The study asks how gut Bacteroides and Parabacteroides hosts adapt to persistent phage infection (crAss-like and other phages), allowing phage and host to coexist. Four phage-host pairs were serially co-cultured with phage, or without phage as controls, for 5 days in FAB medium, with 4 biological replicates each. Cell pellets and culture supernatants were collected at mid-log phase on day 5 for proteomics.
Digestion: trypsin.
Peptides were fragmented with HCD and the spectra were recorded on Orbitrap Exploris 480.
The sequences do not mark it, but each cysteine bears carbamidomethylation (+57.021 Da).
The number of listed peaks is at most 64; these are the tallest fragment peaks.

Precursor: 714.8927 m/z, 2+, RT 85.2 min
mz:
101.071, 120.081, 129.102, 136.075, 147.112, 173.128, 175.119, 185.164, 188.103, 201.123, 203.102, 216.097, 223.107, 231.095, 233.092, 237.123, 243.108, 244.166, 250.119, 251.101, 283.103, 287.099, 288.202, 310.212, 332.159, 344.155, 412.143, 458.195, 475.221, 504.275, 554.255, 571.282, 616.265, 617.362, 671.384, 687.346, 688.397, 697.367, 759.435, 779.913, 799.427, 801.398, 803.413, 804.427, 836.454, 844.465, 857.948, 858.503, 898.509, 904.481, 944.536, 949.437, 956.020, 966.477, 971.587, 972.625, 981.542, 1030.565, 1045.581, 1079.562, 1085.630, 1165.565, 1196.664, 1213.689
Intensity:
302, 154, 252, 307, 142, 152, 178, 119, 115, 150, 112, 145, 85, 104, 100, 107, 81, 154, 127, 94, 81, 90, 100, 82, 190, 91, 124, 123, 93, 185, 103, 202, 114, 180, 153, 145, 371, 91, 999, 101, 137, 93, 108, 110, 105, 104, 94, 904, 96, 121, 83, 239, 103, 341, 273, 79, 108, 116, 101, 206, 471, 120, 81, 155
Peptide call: NTQNLVAALSEIR - near certain
Bonds covered: 10 of 12 | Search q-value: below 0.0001 | Neutral mass: 1427.771 Da | Order not fixed by the main ion series: N1-T2, S10-E11
Explained peaks:
175.119 y1
288.202 y2
504.275 y4
617.362 y5
688.397 y6
759.435 y7
858.503 y8
971.587 y9
1085.630 y10
1213.689 y11
216.097 b2
344.155 b3
458.195 b4
571.282 b5
1196.664 y11-NH3
554.255 b5-NH3
188.103 a2
173.128 internal LS-CO
201.123 internal LS
243.108 internal QN
101.071 imm. Q